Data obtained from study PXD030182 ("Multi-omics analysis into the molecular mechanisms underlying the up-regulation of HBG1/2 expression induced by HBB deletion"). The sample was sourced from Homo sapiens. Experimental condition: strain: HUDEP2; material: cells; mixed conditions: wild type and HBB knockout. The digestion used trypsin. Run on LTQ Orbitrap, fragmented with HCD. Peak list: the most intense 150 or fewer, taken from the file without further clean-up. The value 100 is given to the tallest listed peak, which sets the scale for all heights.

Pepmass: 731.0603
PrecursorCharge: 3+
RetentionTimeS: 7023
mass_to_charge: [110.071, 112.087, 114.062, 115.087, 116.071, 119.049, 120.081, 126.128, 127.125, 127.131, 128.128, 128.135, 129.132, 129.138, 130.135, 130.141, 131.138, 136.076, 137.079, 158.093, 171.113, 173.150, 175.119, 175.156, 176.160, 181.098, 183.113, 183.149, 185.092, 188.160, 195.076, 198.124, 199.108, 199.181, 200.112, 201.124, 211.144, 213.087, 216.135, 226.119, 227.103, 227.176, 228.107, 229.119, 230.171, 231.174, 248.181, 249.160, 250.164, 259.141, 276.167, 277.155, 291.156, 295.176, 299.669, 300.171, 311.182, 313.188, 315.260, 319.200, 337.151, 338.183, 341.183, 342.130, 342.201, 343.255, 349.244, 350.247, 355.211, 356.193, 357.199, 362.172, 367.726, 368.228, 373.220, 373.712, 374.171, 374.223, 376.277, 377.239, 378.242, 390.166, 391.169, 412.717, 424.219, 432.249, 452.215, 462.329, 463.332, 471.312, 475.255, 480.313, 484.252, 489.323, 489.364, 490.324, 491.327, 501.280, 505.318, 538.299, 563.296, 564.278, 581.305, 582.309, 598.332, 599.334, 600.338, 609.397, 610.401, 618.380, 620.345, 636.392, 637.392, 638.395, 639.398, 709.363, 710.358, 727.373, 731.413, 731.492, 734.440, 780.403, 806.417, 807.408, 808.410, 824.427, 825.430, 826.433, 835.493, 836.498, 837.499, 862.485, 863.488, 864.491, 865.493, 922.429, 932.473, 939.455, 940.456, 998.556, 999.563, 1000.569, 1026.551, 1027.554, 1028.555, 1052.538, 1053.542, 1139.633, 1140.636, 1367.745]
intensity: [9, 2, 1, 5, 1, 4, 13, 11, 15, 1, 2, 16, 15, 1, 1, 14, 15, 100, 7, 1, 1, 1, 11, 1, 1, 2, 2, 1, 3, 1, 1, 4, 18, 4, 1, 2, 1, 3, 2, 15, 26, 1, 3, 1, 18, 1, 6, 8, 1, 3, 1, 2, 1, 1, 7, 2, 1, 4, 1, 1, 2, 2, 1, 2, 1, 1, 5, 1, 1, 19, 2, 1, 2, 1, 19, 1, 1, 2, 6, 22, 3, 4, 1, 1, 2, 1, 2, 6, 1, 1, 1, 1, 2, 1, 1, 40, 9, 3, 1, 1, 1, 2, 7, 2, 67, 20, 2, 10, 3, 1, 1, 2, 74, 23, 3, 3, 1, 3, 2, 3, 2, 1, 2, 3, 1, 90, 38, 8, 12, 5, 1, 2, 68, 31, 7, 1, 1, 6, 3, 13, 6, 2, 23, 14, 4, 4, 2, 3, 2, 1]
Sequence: [+229.1629]-FLFPEYILDPEPQPTR - 99%
Chemical formula: C102[13C]4H156N21[15N]O28
Calculated mass: 2190.1564 Da
Share of listed intensity explained: 92%
Cleavages seen: 15 of 15
Source protein: Nitric oxide-associated protein 1 (NOA1, Q8NC60)
Species: Homo sapiens
Observed mass: 2190.159 Da
Order not fixed by the main ion series: none
Annotated peaks:
immonium Y: 136.076
y7: 824.427
b3: 637.392
b5: 863.488
y5: 598.332
b2: 490.324
y7 isotope: 825.430
b5 isotope: 864.491
internal-PE: 227.103
b3 isotope: 638.395
b6: 1026.551
b1: 377.239
y5 isotope: 599.334
y3-NH3: 356.193
y3: 373.220
internal-PT: 199.108
intact tag: 230.171
reporter ion: 128.135
reporter ion: 131.138
internal-PQ: 226.119
reporter ion: 129.132
reporter ion: 127.125
b6 isotope: 1027.554
reporter ion: 130.141
immonium F: 120.081
a6: 998.556
a5: 835.493
y1: 175.119
reporter ion: 126.128
a3: 609.397
b2 isotope: 491.327
internal-YI-CO: 249.160
y7 2nd isotope: 826.433
immonium Y isotope: 137.079
b5 2nd isotope: 865.493
y5-NH3: 581.305
y5++: 299.669
a6 isotope: 999.563
y8: 939.455
a2: 462.329
a5 isotope: 836.498
a1: 349.244
internal-PEY: 390.166
y9: 1052.538
internal-PQ-CO: 198.124
internal-IL-CO: 199.181
b6 2nd isotope: 1028.555
b3 2nd isotope: 639.398
b1 isotope: 378.242
y6: 727.373
y7-NH3: 807.408
a3 isotope: 610.401
b7: 1139.633
internal-DP: 213.087
y6-H2O: 709.363
y2-NH3: 259.141
internal-DP-CO: 185.092
internal-PE isotope: 228.107
y8 isotope: 940.456
y4: 501.280
y9 isotope: 1053.542
internal-PEPQ: 452.215
y3 isotope: 374.223
y5 2nd isotope: 600.338
y3-NH3 isotope: 357.199
immonium R-NH3: 112.087
y5++ isotope: 300.171
b7 isotope: 1140.636
y5-NH3 isotope: 582.309
internal-PQPT: 424.219
internal-YI: 277.155
internal-DPE: 342.130
b4: 734.440
internal-PT-H2O: 181.098
a6 2nd isotope: 1000.569
y7-H2O: 806.417
internal-LD-CO: 201.124
reporter ion: 128.128
y4-NH3: 484.252
internal-IL: 227.176
y8-NH3: 922.429
y1-NH3: 158.093
internal-PT-CO: 171.113
y2: 276.167
reporter ion: 127.131
internal-PT isotope: 200.112
intact tag isotope: 231.174
y7++: 412.717
a2 isotope: 463.332
internal-PEY isotope: 391.169
reporter ion: 130.135
internal-LD: 229.119
internal-ILD: 342.201
a1 isotope: 350.247
y5-NH3++: 291.156
internal-FPE: 374.171
internal-YI-CO isotope: 250.164
reporter ion: 129.138
a5 2nd isotope: 837.499
b9: 1367.745
y3-H2O: 355.211
y7-NH3 isotope: 808.410